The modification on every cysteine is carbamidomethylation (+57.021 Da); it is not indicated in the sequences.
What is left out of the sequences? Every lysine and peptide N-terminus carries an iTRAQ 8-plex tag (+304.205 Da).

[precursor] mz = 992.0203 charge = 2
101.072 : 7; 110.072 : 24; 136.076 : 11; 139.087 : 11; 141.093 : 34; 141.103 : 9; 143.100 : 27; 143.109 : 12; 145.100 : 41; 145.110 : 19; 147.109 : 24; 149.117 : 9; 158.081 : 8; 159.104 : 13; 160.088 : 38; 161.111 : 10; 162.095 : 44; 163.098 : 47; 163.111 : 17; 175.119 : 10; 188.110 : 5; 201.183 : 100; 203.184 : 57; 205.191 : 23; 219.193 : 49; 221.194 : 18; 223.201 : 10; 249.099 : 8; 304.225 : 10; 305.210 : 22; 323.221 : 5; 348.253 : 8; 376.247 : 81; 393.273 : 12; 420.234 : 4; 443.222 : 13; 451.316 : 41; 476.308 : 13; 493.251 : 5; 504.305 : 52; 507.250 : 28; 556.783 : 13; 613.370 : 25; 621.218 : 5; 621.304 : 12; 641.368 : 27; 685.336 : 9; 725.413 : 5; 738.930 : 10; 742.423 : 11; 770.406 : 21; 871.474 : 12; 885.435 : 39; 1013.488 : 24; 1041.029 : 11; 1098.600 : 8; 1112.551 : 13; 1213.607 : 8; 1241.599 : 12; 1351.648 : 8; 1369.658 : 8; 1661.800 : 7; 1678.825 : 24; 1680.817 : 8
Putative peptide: AQHEDQVEQYK
Confidence: 0.99
Runners-up: none close
PTMs: only the fixed ones
Formula: C72[13C]14H135N23[15N]2O28
Precursor mass error: -2.9 ppm
Intensity explained: 42%
Bond coverage: 10 of 10
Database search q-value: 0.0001
Taxon: Homo sapiens
Precursor neutral mass: 1982.026 Da
Order not fixed by the main ion series: none
Peak assignments: [(101.072, "immonium Q"), (110.072, "immonium H"), (136.076, "immonium Y"), (305.210, "tag ion"), (348.253, "a1"), (376.247, "b1"), (443.222, "b5 2+"), (451.316, "y1"), (476.308, "a2"), (504.305, "b2"), (507.250, "b6 2+"), (556.783, "b7 2+"), (613.370, "a3"), (621.304, "b8 2+"), (641.368, "b3"), (685.336, "b9 2+"), (725.413, "y3-NH3"), (770.406, "b4"), (871.474, "y4"), (885.435, "b5"), (1013.488, "b6"), (1098.600, "y6"), (1112.551, "b7"), (1213.607, "a8"), (1241.599, "b8"), (1351.648, "b9-H2O"), (1369.658, "b9")]

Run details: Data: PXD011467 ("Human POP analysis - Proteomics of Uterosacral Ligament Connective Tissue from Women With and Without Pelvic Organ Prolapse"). The sample under study is from Homo sapiens. The sample: material: uterosacral ligament connective tissue. Proteolytic enzyme: trypsin. Data were collected on Q Exactive.